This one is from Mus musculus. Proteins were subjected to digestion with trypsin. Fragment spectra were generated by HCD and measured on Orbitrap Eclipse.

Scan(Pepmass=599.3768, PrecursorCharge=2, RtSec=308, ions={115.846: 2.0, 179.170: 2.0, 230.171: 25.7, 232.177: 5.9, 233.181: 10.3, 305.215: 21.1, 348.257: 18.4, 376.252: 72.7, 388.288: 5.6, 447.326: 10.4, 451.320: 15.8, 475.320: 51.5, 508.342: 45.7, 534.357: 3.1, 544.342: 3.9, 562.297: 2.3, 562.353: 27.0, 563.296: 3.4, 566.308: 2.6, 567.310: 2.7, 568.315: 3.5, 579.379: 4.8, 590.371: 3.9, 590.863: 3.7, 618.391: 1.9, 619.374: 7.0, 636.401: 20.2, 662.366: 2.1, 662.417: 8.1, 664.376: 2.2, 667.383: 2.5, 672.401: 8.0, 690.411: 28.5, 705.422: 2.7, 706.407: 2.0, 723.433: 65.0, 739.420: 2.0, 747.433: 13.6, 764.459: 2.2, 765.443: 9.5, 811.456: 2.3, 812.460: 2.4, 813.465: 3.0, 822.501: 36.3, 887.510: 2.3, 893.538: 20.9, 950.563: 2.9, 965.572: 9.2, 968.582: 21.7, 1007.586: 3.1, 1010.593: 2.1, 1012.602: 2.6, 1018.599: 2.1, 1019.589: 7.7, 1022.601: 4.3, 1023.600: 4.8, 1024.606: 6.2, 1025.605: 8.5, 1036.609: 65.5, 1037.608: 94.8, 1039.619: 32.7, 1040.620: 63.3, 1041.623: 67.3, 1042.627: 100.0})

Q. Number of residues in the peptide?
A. The peptide has 7 residues.

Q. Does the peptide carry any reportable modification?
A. Yes, the peptide has a TMTpro tag on the N-terminus and a TMTpro tag on K7.

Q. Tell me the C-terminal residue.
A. The residue is lysine (K).

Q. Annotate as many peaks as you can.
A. y(5)+ at 723.43, b(2)+ at 475.32, y(2)+ at 508.34, b(5)+ at 690.41, b(3)+ at 562.35, cleaved tag at 305.22, y(4)+ at 636.40, y(1)+ at 451.32, b(6)+ at 747.43, a(2)+ at 447.33, a(5)+ at 662.42, b(5)-H2O+ at 672.40, b(4)+ at 619.37, y(3)+ at 579.38, prec-H2O++ at 590.37, b(3)-H2O+ at 544.34, prec-NH3++ at 590.86, a(3)+ at 534.36, y(5)-H2O+ at 705.42, y(5)-NH3+ at 706.41, y(4)-H2O+ at 618.39

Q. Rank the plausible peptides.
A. [TMTpro]-GLSGAGK[TMTpro] - very high, 98%

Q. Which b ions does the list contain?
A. b2, b3, b4, b5 and b6.